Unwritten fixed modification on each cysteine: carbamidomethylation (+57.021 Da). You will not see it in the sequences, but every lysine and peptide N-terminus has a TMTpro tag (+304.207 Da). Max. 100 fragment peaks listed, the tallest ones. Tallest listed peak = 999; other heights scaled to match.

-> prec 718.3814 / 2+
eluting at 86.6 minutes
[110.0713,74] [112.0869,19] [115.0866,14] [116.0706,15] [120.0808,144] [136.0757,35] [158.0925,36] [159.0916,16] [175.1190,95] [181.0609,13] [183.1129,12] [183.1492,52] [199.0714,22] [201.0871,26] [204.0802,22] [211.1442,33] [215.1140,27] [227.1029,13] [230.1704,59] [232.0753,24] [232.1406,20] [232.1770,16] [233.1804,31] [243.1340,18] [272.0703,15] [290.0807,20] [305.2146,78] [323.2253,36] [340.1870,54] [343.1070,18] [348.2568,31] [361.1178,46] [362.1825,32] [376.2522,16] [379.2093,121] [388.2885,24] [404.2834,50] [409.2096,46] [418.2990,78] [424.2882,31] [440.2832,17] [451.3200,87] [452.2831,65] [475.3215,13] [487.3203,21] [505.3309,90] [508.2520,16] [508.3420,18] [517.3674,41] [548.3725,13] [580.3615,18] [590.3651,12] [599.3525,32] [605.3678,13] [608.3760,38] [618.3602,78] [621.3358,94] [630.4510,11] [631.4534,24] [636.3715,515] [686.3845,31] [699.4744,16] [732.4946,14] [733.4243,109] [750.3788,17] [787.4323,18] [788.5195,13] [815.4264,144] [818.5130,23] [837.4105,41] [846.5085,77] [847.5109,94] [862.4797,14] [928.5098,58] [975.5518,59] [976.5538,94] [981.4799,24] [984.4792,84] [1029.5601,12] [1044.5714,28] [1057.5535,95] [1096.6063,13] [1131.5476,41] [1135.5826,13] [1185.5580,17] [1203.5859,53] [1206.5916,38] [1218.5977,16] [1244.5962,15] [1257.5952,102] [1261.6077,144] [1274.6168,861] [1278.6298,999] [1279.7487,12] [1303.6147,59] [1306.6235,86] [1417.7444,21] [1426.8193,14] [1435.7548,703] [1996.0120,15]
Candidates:
1) FFSELEFGR (prob. 99%)
Mods: only the fixed ones
Chemical formula: C62[13C]7H99N13[15N]2O18
Monoisotopic mass: 1434.7468 Da
Cleavages seen: 8 of 8
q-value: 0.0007
Observed mass: 1434.748 Da
Stretches of unproven order: none
Fragment matches: 175.1190 is y1+, 232.1406 is y2+, 379.2093 is y3+, 508.2520 is y4+, 621.3358 is y5+, 750.3788 is y6+, 837.4105 is y7+, 984.4792 is y8+, 452.2831 is b1+, 599.3525 is b2+, 686.3845 is b3+, 815.4264 is b4+, 928.5098 is b5+, 1057.5535 is b6+, 158.0925 is y1-NH3+, 215.1140 is y2-NH3+, 362.1825 is y3-NH3+, 424.2882 is a1+, 787.4323 is a4+, 1029.5601 is a6+, 1435.7548 is precursor+, 112.0869 is immonium R-NH3, 120.0808 is immonium F, 305.2146 is intact tag

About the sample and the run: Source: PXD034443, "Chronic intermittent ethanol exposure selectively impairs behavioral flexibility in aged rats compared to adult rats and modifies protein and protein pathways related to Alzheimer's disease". organism=Rattus norvegicus. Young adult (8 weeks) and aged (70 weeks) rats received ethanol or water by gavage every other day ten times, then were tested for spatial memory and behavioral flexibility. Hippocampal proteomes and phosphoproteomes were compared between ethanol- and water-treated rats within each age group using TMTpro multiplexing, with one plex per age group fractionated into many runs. Sample details: material: hippocampus; time: aged (70 weeks old at start); tmt mix: ethanol gavage and water gavage rats; fraction: 8. The sample was digested using trypsin. Acquisition was done on Q Exactive HF.